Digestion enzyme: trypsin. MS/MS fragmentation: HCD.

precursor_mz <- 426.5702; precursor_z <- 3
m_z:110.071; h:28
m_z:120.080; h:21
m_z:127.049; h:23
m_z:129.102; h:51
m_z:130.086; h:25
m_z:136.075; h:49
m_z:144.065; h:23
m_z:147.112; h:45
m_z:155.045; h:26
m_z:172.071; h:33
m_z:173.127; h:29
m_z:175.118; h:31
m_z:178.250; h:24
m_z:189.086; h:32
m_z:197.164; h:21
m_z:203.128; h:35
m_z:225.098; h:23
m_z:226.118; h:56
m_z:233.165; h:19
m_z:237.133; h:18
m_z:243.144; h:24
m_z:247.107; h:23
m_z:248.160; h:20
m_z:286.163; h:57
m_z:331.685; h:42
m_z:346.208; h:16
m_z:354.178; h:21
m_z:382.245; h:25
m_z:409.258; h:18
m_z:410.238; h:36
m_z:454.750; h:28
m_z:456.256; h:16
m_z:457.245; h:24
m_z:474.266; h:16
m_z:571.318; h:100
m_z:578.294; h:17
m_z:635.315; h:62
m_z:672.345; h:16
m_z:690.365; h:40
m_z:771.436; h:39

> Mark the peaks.
y_1 +K 147.112 | y_3 +QA 346.208 | y_4 +Q 474.266 | y_5 +P 571.318 | y_5(2+) 286.163 | y_7 +SL 771.436 | y_8(2+) +H 454.750 | b_2 +GN 172.071 | y_1-H2O 129.102 | y_1-NH3 130.086 | y_4-H2O 456.256 | y_4-NH3 457.245 | b_2-NH3 155.045 | a_3 243.144 | HS internal 225.098 | PQ internal 226.118 | VH internal 237.133 | PQQ internal 354.178 | immonium H 110.071

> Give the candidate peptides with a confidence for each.
GNVVHSLPQQAK
Est. probability: 99%

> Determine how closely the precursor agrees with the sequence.
Calculated m/z 426.5702 implies an error of 0.0 ppm.

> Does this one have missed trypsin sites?
It has none.

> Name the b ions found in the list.
b2.